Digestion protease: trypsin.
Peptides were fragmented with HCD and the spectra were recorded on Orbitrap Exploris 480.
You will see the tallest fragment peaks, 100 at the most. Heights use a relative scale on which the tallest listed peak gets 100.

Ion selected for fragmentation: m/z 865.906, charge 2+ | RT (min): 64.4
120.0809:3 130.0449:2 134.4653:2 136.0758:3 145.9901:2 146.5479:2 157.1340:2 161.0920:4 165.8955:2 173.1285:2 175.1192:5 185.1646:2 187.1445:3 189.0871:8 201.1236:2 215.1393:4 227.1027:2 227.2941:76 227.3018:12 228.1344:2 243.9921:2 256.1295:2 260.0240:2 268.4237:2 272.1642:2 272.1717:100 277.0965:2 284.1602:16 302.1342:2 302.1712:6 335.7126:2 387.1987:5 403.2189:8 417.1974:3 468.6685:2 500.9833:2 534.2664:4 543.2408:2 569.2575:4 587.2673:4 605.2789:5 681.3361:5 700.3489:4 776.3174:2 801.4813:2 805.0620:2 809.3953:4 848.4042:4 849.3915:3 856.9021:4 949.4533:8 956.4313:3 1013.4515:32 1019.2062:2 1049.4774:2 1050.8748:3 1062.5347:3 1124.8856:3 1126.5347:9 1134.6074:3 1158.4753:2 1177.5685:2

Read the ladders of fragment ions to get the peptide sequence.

The neutral mass is 1729.797 Da for the 2+ precursor at m/z 865.906.

y series, C-terminal end first, starting from the mass of water plus a proton (19.018):
y1 175.1192: +156.1014 = R
y2 272.1717: +97.0525 = P
y3 387.1987: +115.0270 = D
y4 534.2664: +147.0677 = F
y5 681.3361: +147.0697 = F
y6 809.3953: +128.0592 = Q
y7 956.4313: +147.0360 = M(+15.99)
y8 1013.4515: +57.0202 = G
y9 1126.5347: +113.0832 = L/I
How far from the last y ion to MH+? 604.27 = residues left unassigned

Starting from a proton (1.007), the b series reads from the N-terminus:
b2 189.0871: +188.0798 = a gap that may be G + M, or S + T (this step gives no order)
b3 302.1712: +113.0841 = L/I
b4 403.2189: +101.0477 = T
b6 605.2789: +202.0600 = a gap that may be A + M, or D + S (this step gives no order)

Together the steps give [188.0798]LT[202.0600]LGM(+15.99)QFFDPR, with each open stretch written as its mass. L = Leu or Ile.

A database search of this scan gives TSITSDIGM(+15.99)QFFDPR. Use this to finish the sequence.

188.0798 = TS (calculated 188.080)
202.0600 = SD (calculated 202.059)
The peptide's calculated mass is 1729.798 Da.

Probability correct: 99%
Ion assignments:
ion	m/z
y1	175.12
y2	272.17
y3	387.20
y4	534.27
y5	681.34
y6	809.40
y7	956.43
y8	1013.45
y9	1126.53
b2	189.09
b3	302.17
b4	403.22
b6	605.28
y8-CH4SO	949.45
y9-CH4SO	1062.53
y10-CH4SO	1177.57
b3-H2O	284.16
b6-H2O	587.27
b7-H2O	700.35
a2	161.09
precursor-H2O++	856.90
internal-SI-CO	173.13
internal-IT-CO	187.14
internal-SI	201.12
internal-IT	215.14
internal-ITSD	417.20
imm(F)	120.08